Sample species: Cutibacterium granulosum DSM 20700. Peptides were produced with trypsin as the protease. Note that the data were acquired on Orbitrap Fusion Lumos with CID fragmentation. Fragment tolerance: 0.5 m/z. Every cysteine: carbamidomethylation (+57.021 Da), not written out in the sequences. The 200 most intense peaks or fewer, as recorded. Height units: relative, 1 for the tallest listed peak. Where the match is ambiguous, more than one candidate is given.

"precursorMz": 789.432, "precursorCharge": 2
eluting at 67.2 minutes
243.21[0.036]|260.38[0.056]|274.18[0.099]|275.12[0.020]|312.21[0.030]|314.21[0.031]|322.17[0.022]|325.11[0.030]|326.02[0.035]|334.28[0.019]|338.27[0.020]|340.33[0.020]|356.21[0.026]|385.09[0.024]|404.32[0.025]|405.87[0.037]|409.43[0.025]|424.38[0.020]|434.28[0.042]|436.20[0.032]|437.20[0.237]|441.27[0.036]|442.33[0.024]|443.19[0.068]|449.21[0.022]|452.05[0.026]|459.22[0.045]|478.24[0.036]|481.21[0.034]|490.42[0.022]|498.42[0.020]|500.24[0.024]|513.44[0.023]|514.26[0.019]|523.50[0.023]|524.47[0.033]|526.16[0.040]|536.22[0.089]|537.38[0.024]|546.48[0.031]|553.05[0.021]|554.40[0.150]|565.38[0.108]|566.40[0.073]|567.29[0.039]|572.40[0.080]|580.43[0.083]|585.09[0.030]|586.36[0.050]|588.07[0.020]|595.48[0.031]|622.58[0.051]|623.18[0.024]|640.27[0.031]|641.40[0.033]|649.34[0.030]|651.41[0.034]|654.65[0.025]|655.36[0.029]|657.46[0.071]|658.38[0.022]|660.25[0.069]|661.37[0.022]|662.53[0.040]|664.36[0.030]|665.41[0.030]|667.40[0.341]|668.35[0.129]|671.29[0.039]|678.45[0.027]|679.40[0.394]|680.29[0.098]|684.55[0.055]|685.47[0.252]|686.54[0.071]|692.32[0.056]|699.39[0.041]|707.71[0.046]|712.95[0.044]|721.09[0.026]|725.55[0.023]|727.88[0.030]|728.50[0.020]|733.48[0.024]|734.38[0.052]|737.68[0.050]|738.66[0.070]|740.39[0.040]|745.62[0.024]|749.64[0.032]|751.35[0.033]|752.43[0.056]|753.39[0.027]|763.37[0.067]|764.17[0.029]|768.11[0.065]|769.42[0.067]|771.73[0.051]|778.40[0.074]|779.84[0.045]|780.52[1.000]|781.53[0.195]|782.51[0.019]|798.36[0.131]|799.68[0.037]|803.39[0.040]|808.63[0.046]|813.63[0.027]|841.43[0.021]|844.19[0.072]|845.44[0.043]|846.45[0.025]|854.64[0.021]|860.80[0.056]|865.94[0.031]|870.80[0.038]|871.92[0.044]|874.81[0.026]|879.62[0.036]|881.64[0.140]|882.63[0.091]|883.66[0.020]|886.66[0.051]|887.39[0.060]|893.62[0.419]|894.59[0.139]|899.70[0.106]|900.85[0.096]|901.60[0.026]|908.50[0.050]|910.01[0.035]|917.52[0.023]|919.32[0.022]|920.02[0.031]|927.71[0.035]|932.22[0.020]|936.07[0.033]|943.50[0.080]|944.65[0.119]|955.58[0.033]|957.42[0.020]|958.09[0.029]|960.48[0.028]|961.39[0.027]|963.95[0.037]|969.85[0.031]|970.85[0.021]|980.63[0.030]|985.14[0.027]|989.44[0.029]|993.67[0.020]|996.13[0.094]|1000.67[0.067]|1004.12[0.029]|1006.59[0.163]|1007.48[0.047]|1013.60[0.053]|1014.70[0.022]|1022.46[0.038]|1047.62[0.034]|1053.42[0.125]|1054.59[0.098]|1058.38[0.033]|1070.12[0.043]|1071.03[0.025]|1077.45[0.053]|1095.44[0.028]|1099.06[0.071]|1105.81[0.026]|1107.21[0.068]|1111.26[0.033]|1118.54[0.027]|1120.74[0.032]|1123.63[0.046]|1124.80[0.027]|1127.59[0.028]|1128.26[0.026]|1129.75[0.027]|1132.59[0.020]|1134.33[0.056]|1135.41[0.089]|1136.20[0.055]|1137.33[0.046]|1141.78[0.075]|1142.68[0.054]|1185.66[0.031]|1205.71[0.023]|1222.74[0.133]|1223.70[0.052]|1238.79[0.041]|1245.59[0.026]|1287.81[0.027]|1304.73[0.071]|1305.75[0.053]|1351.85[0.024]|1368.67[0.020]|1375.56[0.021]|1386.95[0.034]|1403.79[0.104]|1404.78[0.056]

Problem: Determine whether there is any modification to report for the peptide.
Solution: No, nothing to report.

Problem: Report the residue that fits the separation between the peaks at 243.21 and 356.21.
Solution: The residue mass of leucine or isoleucine (L/I) is 113.08, which matches the gap of 113.00.

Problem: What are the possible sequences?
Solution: ELLSELITNQYVR
Probability correct: 99%

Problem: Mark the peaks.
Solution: y7 = 893.62, y5 = 679.40, b6-H2O = 667.40, b6 = 685.47, y3 = 437.20, y8 = 1006.59, b5-H2O = 554.40, b8-H2O = 881.64, y7 13C = 894.59, y10 = 1222.74, b7 = 798.36, b6-H2O 13C = 668.35, y4 = 565.38, b8 = 899.70, b12 = 1403.79, y2 = 274.18, y5 13C = 680.29, b8-H2O 13C = 882.63, y9 = 1135.41, b5 = 572.40, b6 13C = 686.54, b11 = 1304.73, b12 13C = 1404.78, b9 = 1013.60, b11 13C = 1305.75, y10 13C = 1223.70, y8 13C = 1007.48, b2 = 243.21, b3 = 356.21, b9 13C = 1014.70, b3-H2O = 338.27